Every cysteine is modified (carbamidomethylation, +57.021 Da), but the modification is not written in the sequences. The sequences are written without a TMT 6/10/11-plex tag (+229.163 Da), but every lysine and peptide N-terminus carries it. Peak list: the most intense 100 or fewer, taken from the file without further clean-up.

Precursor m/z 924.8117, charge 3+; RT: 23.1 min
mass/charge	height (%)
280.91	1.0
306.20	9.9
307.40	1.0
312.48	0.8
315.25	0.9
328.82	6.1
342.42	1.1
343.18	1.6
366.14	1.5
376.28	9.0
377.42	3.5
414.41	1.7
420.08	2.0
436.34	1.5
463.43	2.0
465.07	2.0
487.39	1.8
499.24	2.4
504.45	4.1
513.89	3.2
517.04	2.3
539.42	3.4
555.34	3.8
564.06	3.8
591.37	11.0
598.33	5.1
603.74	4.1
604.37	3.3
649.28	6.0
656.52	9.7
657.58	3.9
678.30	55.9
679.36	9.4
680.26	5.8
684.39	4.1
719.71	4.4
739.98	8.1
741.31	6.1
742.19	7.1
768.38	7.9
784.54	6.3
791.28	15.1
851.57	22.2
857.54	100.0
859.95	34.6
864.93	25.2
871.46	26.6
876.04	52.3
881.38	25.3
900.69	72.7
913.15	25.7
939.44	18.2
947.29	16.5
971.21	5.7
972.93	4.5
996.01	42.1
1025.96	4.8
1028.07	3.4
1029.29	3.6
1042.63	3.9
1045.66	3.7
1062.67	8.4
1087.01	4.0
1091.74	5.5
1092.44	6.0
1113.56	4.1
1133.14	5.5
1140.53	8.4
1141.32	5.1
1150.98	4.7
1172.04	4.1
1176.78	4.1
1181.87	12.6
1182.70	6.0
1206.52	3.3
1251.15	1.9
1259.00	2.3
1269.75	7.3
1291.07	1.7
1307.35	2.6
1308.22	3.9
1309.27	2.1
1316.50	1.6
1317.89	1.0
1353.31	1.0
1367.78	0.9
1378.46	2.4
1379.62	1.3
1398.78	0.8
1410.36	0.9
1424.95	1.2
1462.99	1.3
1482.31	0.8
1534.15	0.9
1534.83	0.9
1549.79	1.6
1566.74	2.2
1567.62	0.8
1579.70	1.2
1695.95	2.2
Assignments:
ion	m/z
y1 +K	376.28
y2 +Q	504.45
y3 +S	591.37
y6 +NNQ	947.29
y7 +D	1062.67
y12	1566.74
y13 +E	1695.95
b3 +KS(+79.97)P	851.57
b5^2+ +LI	539.42
b6 +E	1206.52
b15^2+	1091.74
b2-H3PO4	656.52
b2-H3PO4^2+	328.82
b7-H3PO4^2+	598.33
b9-H3PO4	1367.78
b9-H3PO4^2+	684.39
b10-H3PO4^2+	741.31
b12-H3PO4^2+	864.93
b15-H3PO4^2+	1042.63
b2-H3PO4 13C	657.58
y12 13C	1567.62
Sequences that fit:
1. KS(+79.97)PLIESTANMDNNQSQK [near certain]
Mods: phosphorylation on S2
Calculated monoisotopic mass: 2771.4133 Da
Precursor mass error: -0.0 ppm
Bond coverage: 8 of 17
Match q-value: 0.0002
Protein: Protein phosphatase 1 regulatory subunit 12A (PPP1R12A, O14974)
Position in protein: 298-315
Precursor neutral mass: 2771.413 Da
Order not shown by the fragments: K1-P3, S7-M11, N13-Q15

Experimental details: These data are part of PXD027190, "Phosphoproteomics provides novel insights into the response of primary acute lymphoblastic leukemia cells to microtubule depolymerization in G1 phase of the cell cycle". The origin of the sample is Homo sapiens. The sample: strain: ALL-5 primary acute lymphoblastic leukemia cells; material: cells (G1 phase, elutriated); health: acute lymphoblastic leukemia; medium: Iscove's Modified Dulbecco's Medium with supplements; extract: phosphopeptide enriched (TiO2 and Fe-NTA). The peptides come from proteins digested with trypsin. MS/MS acquired on Orbitrap Fusion Lumos. The fragment scans are low resolution (about ±0.5 m/z).